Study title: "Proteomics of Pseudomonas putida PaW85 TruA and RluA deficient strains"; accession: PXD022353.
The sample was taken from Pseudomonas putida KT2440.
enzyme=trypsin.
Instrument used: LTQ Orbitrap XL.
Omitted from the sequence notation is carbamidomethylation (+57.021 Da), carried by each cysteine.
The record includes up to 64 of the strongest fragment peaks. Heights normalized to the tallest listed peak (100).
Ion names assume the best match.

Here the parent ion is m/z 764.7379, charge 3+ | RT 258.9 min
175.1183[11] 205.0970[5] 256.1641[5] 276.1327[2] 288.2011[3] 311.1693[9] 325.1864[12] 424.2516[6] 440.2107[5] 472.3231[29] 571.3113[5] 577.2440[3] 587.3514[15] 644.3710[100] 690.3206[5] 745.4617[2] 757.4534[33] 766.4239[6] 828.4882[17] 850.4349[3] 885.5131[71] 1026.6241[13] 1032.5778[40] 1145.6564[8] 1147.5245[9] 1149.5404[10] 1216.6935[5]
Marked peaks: 175.12 -> y1 +R, 288.20 -> y2 +L, 472.32 -> y4 +LA, 587.35 -> y5 +D, 644.37 -> y6 +G, 757.45 -> y7 +L, 828.49 -> y8 +A, 885.51 -> y9 +G, 1032.58 -> y10 +F, 1145.66 -> y11 +L, 1216.69 -> y12 +A, 256.16 -> b3 +AAI, 571.31 -> b6 +SVE, 1147.52 -> b11, 325.19 -> b4-H2O, 424.25 -> b5-H2O, 205.10 -> internal FG, 276.13 -> internal FGA, 577.24 -> internal PCTFA, 690.32 -> internal PCTFAL
Candidate sequences:
  AAISVEPCTFALFGALGDLALR, probability 0.99
Calculated monoisotopic mass: 2291.1984 Da
Precursor error: -2.8 ppm
Source protein: Glucose-6-phosphate 1-dehydrogenase (zwfA, Q88P31)
Protein positions: 2-23
Measured neutral mass: 2291.192 Da
Residues the ladder does not order: A1-I3, S4-E6, P7-F10, L19-A20